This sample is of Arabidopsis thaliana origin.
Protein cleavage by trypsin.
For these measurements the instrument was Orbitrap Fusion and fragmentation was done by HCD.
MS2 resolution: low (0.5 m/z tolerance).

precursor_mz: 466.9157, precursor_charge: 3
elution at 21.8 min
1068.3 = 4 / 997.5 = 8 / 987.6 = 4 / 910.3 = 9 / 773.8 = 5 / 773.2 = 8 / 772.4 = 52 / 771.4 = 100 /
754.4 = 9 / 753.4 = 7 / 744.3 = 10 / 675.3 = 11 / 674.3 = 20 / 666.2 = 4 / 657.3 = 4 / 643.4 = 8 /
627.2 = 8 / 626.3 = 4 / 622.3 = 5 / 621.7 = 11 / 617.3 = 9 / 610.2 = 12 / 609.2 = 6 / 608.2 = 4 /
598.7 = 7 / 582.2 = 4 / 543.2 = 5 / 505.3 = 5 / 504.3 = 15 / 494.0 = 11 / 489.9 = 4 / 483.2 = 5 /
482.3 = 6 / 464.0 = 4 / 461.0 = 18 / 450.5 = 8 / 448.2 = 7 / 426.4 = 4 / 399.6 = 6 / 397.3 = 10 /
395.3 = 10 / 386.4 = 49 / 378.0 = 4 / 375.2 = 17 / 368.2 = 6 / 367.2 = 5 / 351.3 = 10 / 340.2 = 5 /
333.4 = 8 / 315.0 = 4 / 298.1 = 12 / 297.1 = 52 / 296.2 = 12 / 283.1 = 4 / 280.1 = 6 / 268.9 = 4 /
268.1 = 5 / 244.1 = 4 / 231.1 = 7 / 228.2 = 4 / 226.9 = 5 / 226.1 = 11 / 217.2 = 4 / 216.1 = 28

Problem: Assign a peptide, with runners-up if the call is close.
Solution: QGQVSKPGLEGGNK
Confidence: high
Alternatives: n/a

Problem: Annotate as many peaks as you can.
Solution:
296.2: b3-H2O
297.1: b3-NH3
375.2: y4
386.4: y8 2+
448.2: b9 2+
450.5: y9 2+
461.0: precursor-H2O 3+
482.3: b5-H2O
494.0: y10 2+
504.3: y5
505.3: y5 isotope
543.2: y11 2+
617.3: y6
657.3: y7-NH3
674.3: y7
675.3: y7 isotope
754.4: y8-NH3 or a8
771.4: y8
772.4: y8 isotope

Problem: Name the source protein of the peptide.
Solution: AT4g30600/F17I23_60 (At4g30600, Q9M0A0), residues 143 to 156; the same sequence is also encoded elsewhere (other genes: 1).

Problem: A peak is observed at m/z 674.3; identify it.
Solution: The annotation at m/z 674.3 is y7, which stands for the last 7 residues (GLEGGNK), charge 1+.

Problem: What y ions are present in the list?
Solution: y4, y5, y6, y7, y8, y9, y10 and y11.